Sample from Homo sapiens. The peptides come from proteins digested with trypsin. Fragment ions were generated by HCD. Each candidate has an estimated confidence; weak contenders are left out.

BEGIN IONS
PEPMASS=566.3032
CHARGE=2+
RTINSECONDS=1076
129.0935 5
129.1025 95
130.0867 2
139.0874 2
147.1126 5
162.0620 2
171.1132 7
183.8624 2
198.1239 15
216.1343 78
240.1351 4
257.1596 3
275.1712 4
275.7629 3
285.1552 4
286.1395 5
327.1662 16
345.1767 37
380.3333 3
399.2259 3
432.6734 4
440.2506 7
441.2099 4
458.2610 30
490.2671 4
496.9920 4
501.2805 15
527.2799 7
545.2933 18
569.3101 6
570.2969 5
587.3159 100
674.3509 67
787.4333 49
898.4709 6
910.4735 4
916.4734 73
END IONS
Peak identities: 147.1126 y1+ +K, 275.1712 y2+ +Q, 490.2671 y5+ +GSA, 587.3159 y6+ +P, 674.3509 y7+ +S, 787.4333 y8+ +L, 916.4734 y9+ +E, 216.1343 b2+ +SK, 345.1767 b3+ +E, 458.2610 b4+ +L, 545.2933 b5+ +S, 129.1025 y1-H2O+, 130.0867 y1-NH3+, 257.1596 y2-H2O+, 569.3101 y6-H2O+, 285.1552 y6-H2O++, 898.4709 y9-H2O+, 198.1239 b2-H2O+, 327.1662 b3-H2O+, 440.2506 b4-H2O+, 527.2799 b5-H2O+, 441.2099 internal PGSAQ
Best candidate: SKELSPGSAQK - 99%
PTMs: none | Cleavages seen: 7 of 10 | Protein match: Rho GTPase-activating protein 44 (ARHGAP44, Q17R89) | Species: Homo sapiens | Order taken from the database: S1-K2, G7-A9